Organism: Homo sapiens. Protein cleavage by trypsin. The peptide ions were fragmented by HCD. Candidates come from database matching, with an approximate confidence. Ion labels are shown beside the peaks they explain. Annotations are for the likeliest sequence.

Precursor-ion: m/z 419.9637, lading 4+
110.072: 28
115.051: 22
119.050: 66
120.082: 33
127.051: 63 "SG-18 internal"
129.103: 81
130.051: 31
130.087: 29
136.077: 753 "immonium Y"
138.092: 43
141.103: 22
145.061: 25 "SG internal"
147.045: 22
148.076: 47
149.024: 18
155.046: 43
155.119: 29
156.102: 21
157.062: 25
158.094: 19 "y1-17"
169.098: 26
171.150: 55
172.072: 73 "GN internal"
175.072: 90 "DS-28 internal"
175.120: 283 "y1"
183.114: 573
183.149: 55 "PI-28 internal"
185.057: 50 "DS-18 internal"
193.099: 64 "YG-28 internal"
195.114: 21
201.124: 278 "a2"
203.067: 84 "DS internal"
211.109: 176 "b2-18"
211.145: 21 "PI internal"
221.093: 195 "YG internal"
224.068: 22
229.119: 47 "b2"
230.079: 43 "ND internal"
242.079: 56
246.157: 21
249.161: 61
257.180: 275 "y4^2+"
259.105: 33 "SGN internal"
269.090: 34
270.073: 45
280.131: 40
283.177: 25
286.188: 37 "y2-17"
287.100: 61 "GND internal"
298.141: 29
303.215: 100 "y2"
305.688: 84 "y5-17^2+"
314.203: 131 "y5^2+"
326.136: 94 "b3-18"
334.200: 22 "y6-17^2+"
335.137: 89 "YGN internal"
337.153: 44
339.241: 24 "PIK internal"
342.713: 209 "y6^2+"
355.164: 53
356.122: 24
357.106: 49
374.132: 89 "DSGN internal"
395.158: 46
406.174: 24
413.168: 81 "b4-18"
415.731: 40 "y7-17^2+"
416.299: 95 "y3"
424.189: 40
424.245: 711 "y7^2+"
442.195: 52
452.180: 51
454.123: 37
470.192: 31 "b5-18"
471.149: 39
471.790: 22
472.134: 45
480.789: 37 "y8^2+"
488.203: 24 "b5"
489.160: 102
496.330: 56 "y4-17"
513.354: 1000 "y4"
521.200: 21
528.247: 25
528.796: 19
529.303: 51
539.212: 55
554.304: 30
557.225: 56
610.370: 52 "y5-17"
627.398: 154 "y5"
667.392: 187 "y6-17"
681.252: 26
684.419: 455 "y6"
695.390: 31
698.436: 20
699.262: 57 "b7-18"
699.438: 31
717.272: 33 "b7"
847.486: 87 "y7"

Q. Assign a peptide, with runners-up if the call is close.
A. {"EVDSGNDIYGNPIKR": "99%"}

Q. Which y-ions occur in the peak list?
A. y1, y2, y3, y4, y5, y6, y7 and y8.

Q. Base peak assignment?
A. The peak at m/z 513.354 comes from y4, that is, the last 4 residues (PIKR), charge 1+.